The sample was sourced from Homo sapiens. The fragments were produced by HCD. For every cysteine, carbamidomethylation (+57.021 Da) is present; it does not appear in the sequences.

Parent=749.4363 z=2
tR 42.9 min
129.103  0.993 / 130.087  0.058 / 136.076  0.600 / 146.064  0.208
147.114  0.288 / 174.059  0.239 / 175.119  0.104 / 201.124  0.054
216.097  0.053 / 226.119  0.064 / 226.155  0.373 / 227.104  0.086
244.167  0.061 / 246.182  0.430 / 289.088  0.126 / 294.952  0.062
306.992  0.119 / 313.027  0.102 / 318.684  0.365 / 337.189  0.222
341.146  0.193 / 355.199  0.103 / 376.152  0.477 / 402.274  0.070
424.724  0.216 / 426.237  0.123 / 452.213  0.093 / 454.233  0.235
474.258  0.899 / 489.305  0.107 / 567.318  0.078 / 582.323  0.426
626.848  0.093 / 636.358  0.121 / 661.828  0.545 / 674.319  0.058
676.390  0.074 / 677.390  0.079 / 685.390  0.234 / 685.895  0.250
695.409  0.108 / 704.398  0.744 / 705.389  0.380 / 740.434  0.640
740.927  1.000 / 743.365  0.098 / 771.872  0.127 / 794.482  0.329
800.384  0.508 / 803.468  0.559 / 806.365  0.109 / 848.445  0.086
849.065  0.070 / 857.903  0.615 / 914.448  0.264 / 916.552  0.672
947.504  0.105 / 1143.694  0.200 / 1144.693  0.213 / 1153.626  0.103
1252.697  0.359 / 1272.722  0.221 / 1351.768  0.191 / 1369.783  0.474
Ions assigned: 129.103 is y1-H2O, 130.087 is y1-NH3, 147.114 is y1, 226.155 is b2, 227.104 is int. PE, 246.182 is y2, 337.189 is b3-H2O, 341.146 is int. PEN, 355.199 is b3, 402.274 is y4, 452.213 is b4-NH3, 454.233 is int. PENI, 489.305 is y5, 567.318 is int. PENIL, 582.323 is b5, 626.848 is b12(2+), 676.390 is b13(2+), 685.390 is y13(2+), 685.895 is y13(2+) 13C, 695.409 is b6, 704.398 is y7, 740.434 is prec-H2O(2+), 740.927 is prec-NH3(2+), 794.482 is b7, 803.468 is y8, 916.552 is y9, 1143.694 is y11, 1144.693 is y11 13C, 1153.626 is b11, 1252.697 is b12, 1272.722 is y12, 1351.768 is b13, 1369.783 is y13
Candidates, best first:
1. KPENILVSQSGVVK (0.99)
Modified residues: none; Elemental formula: C66H116N18O21; Precursor error: +1.2 ppm; Protein's organism: Homo sapiens; Neutral mass: 1496.858 Da; Order taken from the database: N4-I5, S8-Q9